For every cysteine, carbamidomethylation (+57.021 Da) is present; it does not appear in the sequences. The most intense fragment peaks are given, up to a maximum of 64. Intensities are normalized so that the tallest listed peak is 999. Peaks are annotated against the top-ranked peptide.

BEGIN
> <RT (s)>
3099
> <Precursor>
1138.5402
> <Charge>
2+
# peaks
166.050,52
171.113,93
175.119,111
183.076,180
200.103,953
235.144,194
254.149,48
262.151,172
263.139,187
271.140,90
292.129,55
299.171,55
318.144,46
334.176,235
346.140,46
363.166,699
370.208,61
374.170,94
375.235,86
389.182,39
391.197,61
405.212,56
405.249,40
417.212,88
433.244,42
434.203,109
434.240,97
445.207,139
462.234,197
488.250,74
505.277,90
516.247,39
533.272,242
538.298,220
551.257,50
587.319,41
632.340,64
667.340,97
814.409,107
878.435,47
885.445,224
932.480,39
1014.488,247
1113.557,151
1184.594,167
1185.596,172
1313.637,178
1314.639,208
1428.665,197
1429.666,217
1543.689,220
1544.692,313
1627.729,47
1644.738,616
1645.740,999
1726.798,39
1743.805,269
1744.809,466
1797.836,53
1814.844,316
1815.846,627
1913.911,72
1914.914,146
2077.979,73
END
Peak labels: 171.113 [int(VA)], 175.119 [y1], 183.076 [b2-NH3], 200.103 [b2], 235.144 [int(YV-CO)], 262.151 [y2], 263.139 [int(YV)], 292.129 [int(QY)], 334.176 [int(YVA)], 346.140 [b3-NH3], 363.166 [b3], 375.235 [y3], 391.197 [int(QYV)], 433.244 [int(YVAV)], 434.240 [a4], 445.207 [b4-NH3], 462.234 [b4], 505.277 [a5], 516.247 [b5-NH3], 533.272 [b5], 538.298 [y4], 632.340 [b6], 667.340 [y5], 814.409 [y6], 885.445 [y7], 1014.488 [y8], 1113.557 [y9], 1184.594 [y10], 1185.596 [y10 isotope], 1313.637 [y11], 1314.639 [y11 isotope], 1428.665 [y12], 1429.666 [y12 isotope], 1543.689 [y13], 1544.692 [y13 isotope], 1644.738 [y14], 1645.740 [y14 isotope], 1743.805 [y15], 1744.809 [y15 isotope], 1814.844 [y16], 1815.846 [y16 isotope], 1913.911 [y17], 1914.914 [y17 isotope]
Best candidate: AQYVAVTDDEAVEAFEYLSR
Confidence in the match: high, 99%
Modified residues: none | Chemical formula: C101H150N24O36 | Mass error: +0.6 ppm | Intensity explained: 89% | Backbone bonds with an ion: 18 of 19 | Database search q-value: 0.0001 | Protein's organism: Acetivibrio thermocellus

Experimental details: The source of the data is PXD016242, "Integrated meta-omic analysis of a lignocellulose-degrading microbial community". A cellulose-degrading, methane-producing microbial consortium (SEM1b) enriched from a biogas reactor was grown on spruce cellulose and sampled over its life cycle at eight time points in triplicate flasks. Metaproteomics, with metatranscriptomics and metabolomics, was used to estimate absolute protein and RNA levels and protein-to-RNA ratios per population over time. The sample: organism: SEM1b microbial consortium (Ruminiclostridium thermocellum, Coprothermobacter proteolyticus, Methanothermobacter thermautotrophicus and others); material: cells from culture; medium: spruce cellulose medium; time: 13 h. The protein sample was treated with trypsin for digestion. Data were collected with HCD fragmentation on Q Exactive.